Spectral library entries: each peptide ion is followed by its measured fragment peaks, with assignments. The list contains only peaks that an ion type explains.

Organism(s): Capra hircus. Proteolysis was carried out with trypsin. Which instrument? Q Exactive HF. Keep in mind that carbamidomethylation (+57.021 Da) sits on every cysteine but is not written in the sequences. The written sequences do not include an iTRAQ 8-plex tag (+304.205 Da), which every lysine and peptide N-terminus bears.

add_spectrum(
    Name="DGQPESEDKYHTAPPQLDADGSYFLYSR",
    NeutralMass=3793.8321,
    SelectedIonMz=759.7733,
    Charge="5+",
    mz=[101.0708, 110.0712, 136.0757, 159.0765, 175.1190, 187.0713, 195.1130, 226.1184, 229.1181, 245.1237, 262.1505, 305.2098, 323.1718, 408.1904, 420.2363, 425.2152, 454.2297, 477.2578, 538.2988, 551.2824, 577.3214, 605.3159, 632.3148, 665.9989, 685.3666, 689.6787, 722.0277, 797.0687, 848.4303, 879.4408, 935.4650, 947.9634, 989.4918, 992.4846, 998.4953, 1025.0101, 1034.0140, 1107.5098, 1162.5173, 1178.5461, 1293.5741],
    ab=[1731, 1957, 9999, 1126, 2273, 1091, 1244, 1482, 958, 994, 1620, 951, 3672, 870, 5097, 4165, 1104, 2053, 5068, 3586, 1510, 6772, 1301, 1467, 7240, 3200, 1913, 1033, 3188, 2333, 1614, 1300, 1517, 3623, 1466, 1514, 3254, 2236, 1046, 1130, 1185],
    ion=["imm(Q)", "imm(H)", "imm(Y)", "internal-DA-CO", "y1", "internal-DA", "internal-PP", "internal-QP", "internal-LD", "y2-NH3", "y2", "cleaved tag", "internal-PPQ", "y3-NH3", "b1", "y3", "internal-PQLD", "b2", "y4", "internal-PPQLD", "a3", "b3", "b11 3+", "b12 3+", "y5", "b13 3+", "b14 3+", "b16 3+", "y6", "b10 2+", "y7", "b11 2+", "b12-H2O 2+", "y8", "b12 2+", "b13-H2O 2+", "b13 2+", "y9", "b8", "y10", "y11"]
)
Confidence: secure, 99%

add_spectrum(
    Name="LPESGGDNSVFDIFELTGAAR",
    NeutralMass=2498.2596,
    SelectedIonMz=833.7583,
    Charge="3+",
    mz=[158.0930, 175.1194, 184.0724, 202.0833, 227.1024, 229.1311, 246.1561, 263.1028, 277.1191, 374.2148, 390.2954, 418.2919, 475.2617, 543.2053, 588.3481, 644.3865, 717.3906, 731.4202, 845.4733, 864.4586, 960.4930, 977.5375, 1092.5674, 1143.5481, 1161.5629, 1239.6531, 1522.7203],
    ab=[374, 1930, 460, 451, 590, 542, 478, 668, 685, 1853, 1086, 9999, 1550, 694, 1899, 1041, 1825, 394, 467, 4082, 839, 1064, 1612, 933, 410, 2230, 542],
    ion=["y1-NH3", "y1", "internal-NS-H2O", "internal-NS", "internal-PE", "y2-NH3", "y2", "internal-FD", "internal-FE", "y4", "a1", "b1", "y5", "internal-PESGGD", "y6", "b3", "y7", "b4", "b6", "y8", "b7", "y9", "y10", "b9-H2O", "b9", "y11", "b12"]
)
Confidence: secure, 99%